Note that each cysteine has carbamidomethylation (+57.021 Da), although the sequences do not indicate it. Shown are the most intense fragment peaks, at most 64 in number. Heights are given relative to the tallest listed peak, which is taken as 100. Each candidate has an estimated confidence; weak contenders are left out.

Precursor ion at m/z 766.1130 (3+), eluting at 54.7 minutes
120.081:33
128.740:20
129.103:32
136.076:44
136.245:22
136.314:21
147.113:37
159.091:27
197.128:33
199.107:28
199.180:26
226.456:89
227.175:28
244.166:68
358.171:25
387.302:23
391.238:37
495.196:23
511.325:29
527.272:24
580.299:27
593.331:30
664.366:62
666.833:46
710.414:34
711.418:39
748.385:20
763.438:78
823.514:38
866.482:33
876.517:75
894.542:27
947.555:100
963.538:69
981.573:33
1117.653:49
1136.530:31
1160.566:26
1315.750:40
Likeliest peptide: LLQGVGAAIASPTGLALVATTFPK
Probability correct: 99%
Runners-up: nothing close
Chemical formula: C106H178N26O30
Monoisotopic mass: 2295.3202 Da
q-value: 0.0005
Neutral mass: 2295.317 Da
Assignments: 120.08 -> F immonium; 129.10 -> y(1)-H2O; 147.11 -> y(1); 199.11 -> internal-PT; 199.18 -> a(2); 227.18 -> b(2); 244.17 -> y(2); 391.24 -> y(3); 511.33 -> b(5); 593.33 -> y(5); 664.37 -> y(6); 710.41 -> b(8); 763.44 -> y(7); 823.51 -> b(9); 876.52 -> y(8); 894.54 -> b(10); 947.56 -> y(9); 981.57 -> b(11); 1117.65 -> y(11); 1315.75 -> y(13)

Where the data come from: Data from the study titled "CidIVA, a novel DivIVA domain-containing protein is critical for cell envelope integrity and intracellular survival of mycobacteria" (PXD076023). Sample details: organism: Mycobacterium smegmatis; material: cell lysate immunoprecipitate; treatment: anti-FLAG pull-down; time: 12 h growth. Digestion was done with trypsin. Acquired on orbitrap with HCD.